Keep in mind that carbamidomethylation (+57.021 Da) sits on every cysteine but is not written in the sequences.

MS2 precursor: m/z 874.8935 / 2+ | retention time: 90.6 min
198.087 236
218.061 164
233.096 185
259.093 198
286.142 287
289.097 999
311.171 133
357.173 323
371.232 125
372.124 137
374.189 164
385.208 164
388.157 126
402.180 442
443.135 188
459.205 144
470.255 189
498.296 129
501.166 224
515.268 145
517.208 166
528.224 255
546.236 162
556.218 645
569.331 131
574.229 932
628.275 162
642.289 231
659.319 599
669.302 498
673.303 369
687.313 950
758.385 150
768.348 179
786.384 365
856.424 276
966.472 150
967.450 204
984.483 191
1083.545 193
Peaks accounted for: a2 = 233.10 | b3-H2O = 372.12 | b4-H2O = 501.17 | y9 = 856.42 | y10-H2O = 966.47 | y10-NH3 = 967.45 | y10 = 984.48 | y11 = 1083.55
Shortlist:
1. EMEEFVQSSGDHGVVV	0.60
Precursor neutral mass: 1747.772 Da

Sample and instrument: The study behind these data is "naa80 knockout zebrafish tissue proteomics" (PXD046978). The sample originates from Danio rerio. Sample conditions: material: gut; genotype: wild type. Digestion enzyme: trypsin. Acquired on Orbitrap Exploris 480 with HCD.